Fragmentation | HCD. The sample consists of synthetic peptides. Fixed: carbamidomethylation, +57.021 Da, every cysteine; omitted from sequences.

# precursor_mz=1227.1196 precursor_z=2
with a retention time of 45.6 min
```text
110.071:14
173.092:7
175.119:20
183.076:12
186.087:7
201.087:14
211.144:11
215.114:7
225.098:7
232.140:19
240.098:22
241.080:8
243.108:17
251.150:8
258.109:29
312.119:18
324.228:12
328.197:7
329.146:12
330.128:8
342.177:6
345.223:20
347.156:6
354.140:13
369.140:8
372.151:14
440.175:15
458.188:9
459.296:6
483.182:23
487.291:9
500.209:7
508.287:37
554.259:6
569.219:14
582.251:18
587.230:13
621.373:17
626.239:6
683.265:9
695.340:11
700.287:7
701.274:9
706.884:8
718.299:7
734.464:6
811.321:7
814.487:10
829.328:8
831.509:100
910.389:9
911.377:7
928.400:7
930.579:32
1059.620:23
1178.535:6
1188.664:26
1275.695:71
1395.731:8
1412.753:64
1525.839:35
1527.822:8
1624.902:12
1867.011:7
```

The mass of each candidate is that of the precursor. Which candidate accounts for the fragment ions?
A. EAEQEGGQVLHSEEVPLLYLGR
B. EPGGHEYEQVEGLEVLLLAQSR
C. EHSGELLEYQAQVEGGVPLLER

EAEQEGGQVLHSEEVPLLYLGR, choice A. The b and y ion matches total 23 for A, 1 for B and 2 for C.

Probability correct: 99%
What each peak is: 175.119 -> y1, 232.140 -> y2, 345.223 -> y3, 508.287 -> y4, 621.373 -> y5, 831.509 -> y7, 930.579 -> y8, 1059.620 -> y9, 1188.664 -> y10, 1275.695 -> y11, 1412.753 -> y12, 706.884 -> y12^2, 1525.839 -> y13, 1624.902 -> y14, 1867.011 -> y17, 201.087 -> b2, 330.128 -> b3, 458.188 -> b4, 587.230 -> b5, 701.274 -> b7, 829.328 -> b8, 928.400 -> b9, 1178.535 -> b11, 215.114 -> y2-17, 328.197 -> y3-17, 814.487 -> y7-17, 1395.731 -> y12-17, 183.076 -> b2-18, 312.119 -> b3-18, 440.175 -> b4-18, 569.219 -> b5-18, 626.239 -> b6-18, 683.265 -> b7-18, 811.321 -> b8-18, 910.389 -> b9-18, 911.377 -> b9-17, 173.092 -> a2, 186.087 -> internal-GQ, 211.144 -> internal-PL, 225.098 -> internal-HS, 240.098 -> internal-EQ-18, 243.108 -> internal-GGQ, 251.150 -> internal-LH, 258.109 -> internal-EQ, 324.228 -> internal-PLL, 329.146 -> internal-AEQ, 342.177 -> internal-GGQV, 354.140 -> internal-HSE, 372.151 -> internal-QEGG, 483.182 -> internal-HSEE, 487.291 -> internal-PLLY, 110.071 -> imm H